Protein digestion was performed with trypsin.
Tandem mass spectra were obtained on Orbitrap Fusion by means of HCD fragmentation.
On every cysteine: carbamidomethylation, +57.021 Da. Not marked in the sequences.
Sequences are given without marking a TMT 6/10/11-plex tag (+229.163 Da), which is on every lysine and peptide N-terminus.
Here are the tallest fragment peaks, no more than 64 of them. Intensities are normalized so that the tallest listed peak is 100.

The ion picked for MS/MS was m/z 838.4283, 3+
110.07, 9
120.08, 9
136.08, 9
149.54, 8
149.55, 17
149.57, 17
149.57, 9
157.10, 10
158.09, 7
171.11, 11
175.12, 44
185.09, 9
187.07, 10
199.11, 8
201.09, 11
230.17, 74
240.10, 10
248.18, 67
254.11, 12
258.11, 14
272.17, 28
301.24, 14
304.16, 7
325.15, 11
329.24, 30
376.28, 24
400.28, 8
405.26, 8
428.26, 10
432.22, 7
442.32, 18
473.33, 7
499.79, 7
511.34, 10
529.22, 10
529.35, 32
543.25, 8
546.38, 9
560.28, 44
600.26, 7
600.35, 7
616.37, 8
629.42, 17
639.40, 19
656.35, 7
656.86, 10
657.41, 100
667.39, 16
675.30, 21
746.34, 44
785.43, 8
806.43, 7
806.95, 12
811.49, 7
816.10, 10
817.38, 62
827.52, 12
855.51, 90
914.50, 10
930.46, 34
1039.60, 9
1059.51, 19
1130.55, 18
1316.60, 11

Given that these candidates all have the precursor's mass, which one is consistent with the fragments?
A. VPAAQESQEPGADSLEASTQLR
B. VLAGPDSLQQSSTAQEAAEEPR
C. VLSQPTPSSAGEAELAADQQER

C

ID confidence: firm
What each peak is: b4 = 657.41 | b6 = 855.51 | whole tag = 230.17 | y7 = 817.38 | y4 = 560.28 | y6 = 746.34 | y1 = 175.12 | y8 = 930.46 | b3 = 529.35 | b1 = 329.24 | y5 = 675.30 | b4-H2O = 639.40 | y9 = 1059.51 | y10 = 1130.55 | b2 = 442.32 | a4 = 629.42 | a1 = 301.24 | internal-QE = 258.11 | a6 = 827.52 | y12 = 1316.60 | internal-PT-CO = 171.11 | internal-EA = 201.09 | b3-H2O = 511.34 | internal-PSSAGE = 529.22 | internal-GE = 187.07 | internal-QE-H2O = 240.10 | internal-PS-CO = 157.10 | b8 = 1039.60 | internal-PS = 185.09 | internal-PT = 199.11 | y4-NH3 = 543.25 | y2 = 304.16 | y3 = 432.22 | y1-NH3 = 158.09